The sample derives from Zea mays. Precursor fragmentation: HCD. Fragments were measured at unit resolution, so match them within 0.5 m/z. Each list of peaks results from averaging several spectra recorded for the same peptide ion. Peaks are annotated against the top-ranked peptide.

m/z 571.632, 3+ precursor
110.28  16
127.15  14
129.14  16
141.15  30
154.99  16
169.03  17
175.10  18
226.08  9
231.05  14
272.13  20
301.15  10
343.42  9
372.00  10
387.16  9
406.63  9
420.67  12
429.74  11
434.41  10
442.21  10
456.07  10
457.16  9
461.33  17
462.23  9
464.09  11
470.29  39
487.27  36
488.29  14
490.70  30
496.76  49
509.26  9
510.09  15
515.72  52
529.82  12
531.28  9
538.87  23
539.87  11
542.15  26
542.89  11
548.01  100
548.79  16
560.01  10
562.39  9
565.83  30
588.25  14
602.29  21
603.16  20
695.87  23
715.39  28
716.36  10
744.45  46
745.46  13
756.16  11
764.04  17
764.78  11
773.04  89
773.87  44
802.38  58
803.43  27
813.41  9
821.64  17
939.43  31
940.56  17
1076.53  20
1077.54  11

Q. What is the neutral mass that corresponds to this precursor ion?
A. 1711.874 Da, i.e. (m/z − 1.00728) × 3.

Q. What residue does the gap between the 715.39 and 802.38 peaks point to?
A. Here the gap is 86.99, a match for serine (S) with its residue mass of 87.03.

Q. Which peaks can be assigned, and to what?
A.
141.15 a2
169.03 b2
175.10 y1
226.08 b3
470.29 y8++
487.27 y4
488.29 y4 iso1
496.76 y13+++
509.26 b6
515.72 y14+++
538.87 y9++
548.01 y15+++
565.83 precursor-H2O+++
602.29 y5
695.87 y12++
715.39 y6
716.36 y6 iso1
744.45 y13++
773.04 y14++
802.38 y7
803.43 y7 iso1
821.64 y15++
939.43 y8
940.56 y8 iso1
1076.53 y9
1077.54 y9 iso1

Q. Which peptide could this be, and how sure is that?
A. APGPGEKHHSIDAQLR (confidence 0.99)

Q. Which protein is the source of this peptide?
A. Phosphoenolpyruvate carboxylase 1 (PEP1, P04711), residues 6 to 21.

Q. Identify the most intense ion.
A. That peak, m/z 548.01, is y15+++: the last 15 residues (PGPGEKHHSIDAQLR), charge 3+.

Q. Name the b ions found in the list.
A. b2, b3 and b6.